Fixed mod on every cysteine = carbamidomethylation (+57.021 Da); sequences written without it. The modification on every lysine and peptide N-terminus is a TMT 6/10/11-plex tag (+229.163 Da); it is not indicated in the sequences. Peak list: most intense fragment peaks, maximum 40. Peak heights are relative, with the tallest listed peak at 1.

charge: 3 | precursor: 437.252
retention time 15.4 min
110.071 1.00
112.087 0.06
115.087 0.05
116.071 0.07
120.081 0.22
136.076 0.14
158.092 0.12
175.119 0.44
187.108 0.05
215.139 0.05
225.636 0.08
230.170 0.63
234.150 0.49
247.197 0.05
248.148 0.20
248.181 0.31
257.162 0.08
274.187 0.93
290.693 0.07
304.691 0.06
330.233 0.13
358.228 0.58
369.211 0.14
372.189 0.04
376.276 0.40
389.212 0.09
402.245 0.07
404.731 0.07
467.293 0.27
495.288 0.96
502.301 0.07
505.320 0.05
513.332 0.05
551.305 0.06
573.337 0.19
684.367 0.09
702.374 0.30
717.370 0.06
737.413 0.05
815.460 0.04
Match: QHIEAIDVR, 0.99
PTMs: only the fixed ones
Chemical formula: C54[13C]4H97N16[15N]O17
Intensity explained: 74%
Bonds covered: 8 of 8
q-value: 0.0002
Species: Homo sapiens
Measured neutral mass: 1308.734 Da
Annotation: 110.071: H immonium, 112.087: R-NH3 immonium, 158.092: y(1)-NH3, 175.119: y(1), 230.170: whole tag, 248.148: b(2)^2+, 257.162: y(2)-NH3, 274.187: y(2), 304.691: b(3)^2+, 330.233: a(1), 358.228: b(1), 369.211: b(4)^2+, 372.189: y(3)-NH3, 389.212: y(3), 404.731: b(5)^2+, 467.293: a(2), 495.288: b(2), 502.301: y(4), 573.337: y(5), 684.367: y(6)-H2O, 702.374: y(6), 737.413: b(4), 815.460: y(7)

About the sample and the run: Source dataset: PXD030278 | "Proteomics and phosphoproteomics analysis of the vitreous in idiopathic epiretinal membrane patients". The sample was prepared from Homo sapiens. Sample conditions: material: vitreous humor. Protease for the digest: trypsin. Precursors were fragmented using HCD; instrument: Orbitrap Exploris 480.